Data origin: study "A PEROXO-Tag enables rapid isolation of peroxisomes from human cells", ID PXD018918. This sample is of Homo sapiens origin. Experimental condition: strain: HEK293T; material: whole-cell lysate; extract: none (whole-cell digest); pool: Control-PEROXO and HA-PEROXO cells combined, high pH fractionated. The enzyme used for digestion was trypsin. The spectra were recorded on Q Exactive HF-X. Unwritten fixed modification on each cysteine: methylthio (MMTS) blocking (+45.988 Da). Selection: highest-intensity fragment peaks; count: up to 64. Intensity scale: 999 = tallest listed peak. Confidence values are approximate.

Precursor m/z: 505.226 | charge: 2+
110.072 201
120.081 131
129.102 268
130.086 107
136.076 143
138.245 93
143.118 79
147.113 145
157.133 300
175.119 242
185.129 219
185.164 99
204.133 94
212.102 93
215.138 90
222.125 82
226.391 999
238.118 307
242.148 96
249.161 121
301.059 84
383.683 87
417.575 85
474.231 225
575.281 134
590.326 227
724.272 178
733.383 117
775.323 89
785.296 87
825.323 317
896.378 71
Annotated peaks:
mz,ion
175.119,y1 +R
474.231,y4 +PSD
575.281,y5 +T
724.272,y6 +C
825.323,y7 +T
185.129,b2 +LA
157.133,a2
Candidates, best first: {"LATCTPSDR": "99%"}
Mods: only the fixed ones | Chemical formula: C39H68N12O15S2 | Backbone bonds with an ion: 5 of 8 | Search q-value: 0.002 | Species: Homo sapiens